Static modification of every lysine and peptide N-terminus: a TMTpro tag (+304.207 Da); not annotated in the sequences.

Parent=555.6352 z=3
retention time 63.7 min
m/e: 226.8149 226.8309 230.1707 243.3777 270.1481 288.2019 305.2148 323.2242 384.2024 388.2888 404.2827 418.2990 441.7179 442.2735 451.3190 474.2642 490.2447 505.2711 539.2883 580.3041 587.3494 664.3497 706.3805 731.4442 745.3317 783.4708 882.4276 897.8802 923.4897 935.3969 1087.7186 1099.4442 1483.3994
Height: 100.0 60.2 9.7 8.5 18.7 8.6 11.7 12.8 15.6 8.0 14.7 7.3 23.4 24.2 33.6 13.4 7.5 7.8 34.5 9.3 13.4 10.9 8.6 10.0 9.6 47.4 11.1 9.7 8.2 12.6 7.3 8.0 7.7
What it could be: {"D[Dehydrated]HLDDPVIGELR": "85%"}
Theoretical neutral mass: 1663.8854 Da | Matched intensity: 35% | Neutral mass: 1663.884 Da
Marked peaks: 270.1481 -> b2²⁺ | 288.2019 -> y2 | 305.2148 -> cleaved tag | 384.2024 -> b4²⁺ | 441.7179 -> b5²⁺ | 474.2642 -> y4 | 490.2447 -> b6²⁺ | 539.2883 -> b2 | 587.3494 -> y5 | 783.4708 -> y7 | 882.4276 -> b5

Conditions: Protease for the digest: trypsin. These spectra were measured on Orbitrap Fusion Lumos.